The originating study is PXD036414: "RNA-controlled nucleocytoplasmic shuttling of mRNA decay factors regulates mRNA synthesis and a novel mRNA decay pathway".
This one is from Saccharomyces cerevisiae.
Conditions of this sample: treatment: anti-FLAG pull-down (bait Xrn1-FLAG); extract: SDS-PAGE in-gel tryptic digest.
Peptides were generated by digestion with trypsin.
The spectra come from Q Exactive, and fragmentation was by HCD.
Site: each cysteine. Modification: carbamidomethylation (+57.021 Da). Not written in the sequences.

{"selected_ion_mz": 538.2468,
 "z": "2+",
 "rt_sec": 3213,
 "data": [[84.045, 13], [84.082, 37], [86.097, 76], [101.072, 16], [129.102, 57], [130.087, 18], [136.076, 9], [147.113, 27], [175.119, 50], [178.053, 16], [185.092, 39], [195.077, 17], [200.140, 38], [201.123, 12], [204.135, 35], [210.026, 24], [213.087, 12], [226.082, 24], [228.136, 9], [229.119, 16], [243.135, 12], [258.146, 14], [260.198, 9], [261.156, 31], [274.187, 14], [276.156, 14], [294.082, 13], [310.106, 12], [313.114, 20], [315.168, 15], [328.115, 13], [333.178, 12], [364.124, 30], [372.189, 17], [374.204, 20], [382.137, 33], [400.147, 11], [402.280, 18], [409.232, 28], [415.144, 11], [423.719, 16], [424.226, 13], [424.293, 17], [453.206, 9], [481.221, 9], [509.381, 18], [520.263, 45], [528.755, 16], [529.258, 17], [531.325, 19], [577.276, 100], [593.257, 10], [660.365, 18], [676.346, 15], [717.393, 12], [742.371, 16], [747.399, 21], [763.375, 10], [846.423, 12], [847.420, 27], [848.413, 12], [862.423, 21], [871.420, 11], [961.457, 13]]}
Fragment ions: 84.05 a1+ | 84.08 immonium K-NH3 | 101.07 immonium Q | 129.10 y1-H2O+ | 130.09 y1-NH3+ | 147.11 y1+ | 226.08 b2+ | 261.16 y2+ | 313.11 b3+ | 372.19 y3-NH3+ | 382.14 b4-H2O+ | 400.15 b4+ | 520.26 y4+ | 577.28 y5+ | 676.35 y6+ | 763.38 y7+
Hits:
  [Gln->pyro-Glu]-QNSSVGMQNK	almost certain, 99%
PTMs: cyclisation to pyroglutamate on the N-terminus
Calculated monoisotopic mass: 1074.4764 Da
Precursor error: +2.5 ppm
Matched intensity: 35%
Bonds covered: 7 of 9
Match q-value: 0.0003
Protein: m7GpppN-mRNA hydrolase (DCP2, P53550)
Position in protein: 605-614
Order not fixed by the main ion series: Q1-N2, M7-Q8
Probably mixed in: LDELRDEGK (2+, m/z 537.78): 204.14 y2+ | 229.12 b2+ | 333.18 y3+ | 717.39 y6+ | 742.37 b6+ | 871.42 b7+ | 961.46 y8+